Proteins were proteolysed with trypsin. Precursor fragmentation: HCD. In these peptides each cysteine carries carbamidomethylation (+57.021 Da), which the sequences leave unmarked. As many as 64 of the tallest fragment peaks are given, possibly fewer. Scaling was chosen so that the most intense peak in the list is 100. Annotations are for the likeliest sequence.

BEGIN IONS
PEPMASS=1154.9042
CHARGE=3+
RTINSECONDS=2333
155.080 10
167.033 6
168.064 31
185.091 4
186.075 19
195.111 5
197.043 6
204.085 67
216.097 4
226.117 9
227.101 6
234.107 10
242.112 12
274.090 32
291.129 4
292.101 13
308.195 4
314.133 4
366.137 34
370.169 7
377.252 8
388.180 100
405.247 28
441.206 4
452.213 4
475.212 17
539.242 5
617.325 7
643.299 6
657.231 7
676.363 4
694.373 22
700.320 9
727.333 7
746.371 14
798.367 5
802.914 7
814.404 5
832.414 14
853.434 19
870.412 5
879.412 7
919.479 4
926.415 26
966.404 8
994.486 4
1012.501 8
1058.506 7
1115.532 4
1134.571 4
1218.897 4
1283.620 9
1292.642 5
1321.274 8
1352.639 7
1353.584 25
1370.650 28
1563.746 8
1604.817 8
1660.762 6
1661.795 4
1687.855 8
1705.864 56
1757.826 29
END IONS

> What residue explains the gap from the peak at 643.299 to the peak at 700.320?
Here the gap is 57.021, a match for glycine (G) with its residue mass of 57.021.

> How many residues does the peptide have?
Residue count: 36.

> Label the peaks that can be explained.
234.107: y2 +SQ; 291.129: y3 +G; 388.180: y4 +P; 475.212: y5 +S; 643.299: y7 +PA; 700.320: y8 +G; 926.415: y10 +PE; 1353.584: y15; 1660.762: y18 +PPI; 1757.826: y19 +P; 185.091: b2 +SP; 314.133: b3 +E; 694.373: b7; 919.479: b9 +PQ; 1134.571: b11 +SQ; 1292.642: b13 +SA; 1604.817: b16 +QAL; 1705.864: b17 +T; 216.097: y2-H2O; 370.169: y4-H2O; 676.363: b7-H2O; 1687.855: b17-H2O; 155.080: internal GP; 195.111: internal PP; 226.117: internal PQ; 227.101: internal PE; 242.112: internal SPG; 308.195: internal PPI; 405.247: internal PPPI; 441.206: internal PQSQ; 452.213: internal PEGPA; 539.242: internal PEGPAS; 617.325: internal PPPIPN(+0.98)

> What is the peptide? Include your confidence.
1. SPEPLGLPQSQSAQALTPPPIPN(+0.98)GSAPEGPASPGSQ, 90%

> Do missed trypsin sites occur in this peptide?
Missed sites: 0.

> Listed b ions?
b2, b3, b7, b9, b11, b13, b16 and b17.

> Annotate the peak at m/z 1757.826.
The signal at m/z 1757.826 corresponds to y19, namely the last 19 residues (PPPIPNGSAPEGPASPGSQ), charge 1+.